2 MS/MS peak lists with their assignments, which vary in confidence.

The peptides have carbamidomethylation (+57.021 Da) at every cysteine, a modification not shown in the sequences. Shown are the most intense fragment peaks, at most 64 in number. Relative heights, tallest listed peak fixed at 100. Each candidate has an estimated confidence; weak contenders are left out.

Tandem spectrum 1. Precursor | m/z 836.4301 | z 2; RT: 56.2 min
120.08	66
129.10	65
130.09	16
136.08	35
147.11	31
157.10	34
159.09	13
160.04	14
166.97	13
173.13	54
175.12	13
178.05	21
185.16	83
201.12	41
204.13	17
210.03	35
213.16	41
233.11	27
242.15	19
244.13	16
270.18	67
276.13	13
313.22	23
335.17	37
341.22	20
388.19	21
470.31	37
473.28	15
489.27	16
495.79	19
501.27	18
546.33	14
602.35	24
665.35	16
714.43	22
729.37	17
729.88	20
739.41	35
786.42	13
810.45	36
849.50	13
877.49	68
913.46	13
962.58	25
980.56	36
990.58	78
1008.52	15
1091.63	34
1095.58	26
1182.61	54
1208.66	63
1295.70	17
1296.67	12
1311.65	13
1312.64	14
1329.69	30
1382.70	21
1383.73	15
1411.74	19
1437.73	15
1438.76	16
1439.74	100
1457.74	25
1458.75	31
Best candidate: LVGPAFLDGPQSLDDK
Estimated probability: 90%
Calculated mass: 1670.8516 Da; Precursor mass error: -3.5 ppm; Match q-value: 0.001; Order not fixed by the main ion series: L1-V2, P4-Q11
Fragment assignments: a2 at 185.16 | b3 at 270.18 | immonium F at 120.08 | y1-H2O at 129.10 | b12 at 1182.61 | b2 at 213.16 | y1 at 147.11 | b11 at 1095.58 | b13 at 1295.70 | y2-H2O at 244.13 | y1-NH3 at 130.09

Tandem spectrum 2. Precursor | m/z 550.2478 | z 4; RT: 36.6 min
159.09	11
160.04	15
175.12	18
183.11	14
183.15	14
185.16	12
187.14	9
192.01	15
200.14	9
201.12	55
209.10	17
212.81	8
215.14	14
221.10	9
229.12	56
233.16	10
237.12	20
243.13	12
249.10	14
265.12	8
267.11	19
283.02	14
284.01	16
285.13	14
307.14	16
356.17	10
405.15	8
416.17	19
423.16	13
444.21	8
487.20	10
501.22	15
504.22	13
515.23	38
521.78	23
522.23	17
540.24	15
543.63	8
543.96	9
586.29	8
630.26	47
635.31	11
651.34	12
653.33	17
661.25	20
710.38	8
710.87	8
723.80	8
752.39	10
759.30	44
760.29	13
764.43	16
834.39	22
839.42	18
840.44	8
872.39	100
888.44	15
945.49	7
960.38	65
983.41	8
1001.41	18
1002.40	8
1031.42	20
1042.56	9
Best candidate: EHSSVLVMFHAPW[+15.9949]CGHCK
Estimated probability: 75%
Other candidates: EHSSVLVM[+15.9949]FHAPWCGHCK (confidence 15%); EHSSVLVMFHAP[+15.9949]WCGHCK (confidence 10%)
Too few site-determining ions to place the modification firmly.
Fragment assignments for the first candidate: y7 at 960.38 | y5 at 661.25 | y8 at 1031.42 | b2 at 267.11 | internal MFH at 416.17 | b6 at 653.33 | b5-H2O at 522.23 | y2 at 307.14 | b5 at 540.24 | y4 at 501.22 | b2-H2O at 249.10 | b4-H2O at 423.16 | immonium W at 159.09 | b6-H2O at 635.31 | internal FHA at 356.17 | b7 at 752.39 | y3 at 444.21 | y11++ at 723.80

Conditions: Sample organism: Homo sapiens. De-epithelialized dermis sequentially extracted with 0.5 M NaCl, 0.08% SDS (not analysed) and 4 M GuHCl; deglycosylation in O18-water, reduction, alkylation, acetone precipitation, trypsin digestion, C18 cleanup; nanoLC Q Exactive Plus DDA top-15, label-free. Conditions of this sample: material: dermis (de-epithelialized skin); extract: 0.5 M sodium chloride (loosely bound ECM fraction). Peptides were generated by digestion with trypsin.